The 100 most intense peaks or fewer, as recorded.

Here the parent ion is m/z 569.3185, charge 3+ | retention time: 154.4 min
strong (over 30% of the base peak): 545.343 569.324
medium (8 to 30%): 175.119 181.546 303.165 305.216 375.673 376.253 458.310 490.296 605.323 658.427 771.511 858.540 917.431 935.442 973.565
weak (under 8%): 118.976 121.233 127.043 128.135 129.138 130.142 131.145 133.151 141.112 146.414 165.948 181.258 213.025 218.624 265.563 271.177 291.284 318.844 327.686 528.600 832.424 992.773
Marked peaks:
y1+	175.12
y4+	458.31
y5+	545.34
y6+	658.43
y7+	771.51
y8+	858.54
y9+	973.57
b1+	376.25
b2+	490.30
b3+	605.32
b6+	935.44
y2-NH3+	271.18
b6-H2O+	917.43
p+++	569.32
tag ion	305.22
reporter	128.14
reporter	129.14
reporter	130.14
reporter	131.15
reporter	133.15
Sequence: (+304.21)-ANDQDSLISGILR (99%)
Modifications: a TMTpro tag on the N-terminus; Chemical formula: C66[13C]7H125N19[15N]2O25; Precursor mass error: +0.3 ppm; Matched intensity: 76%; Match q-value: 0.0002; Protein: TBC1 domain family member 15 (Tbc1d15, Q9CXF4); Protein positions: 27-39; Species: Mus musculus; Observed mass: 1704.934 Da

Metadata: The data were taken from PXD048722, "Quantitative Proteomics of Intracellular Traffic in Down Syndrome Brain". Species sampled: Mus musculus. The digesting enzyme was trypsin. Recorded on Orbitrap Fusion.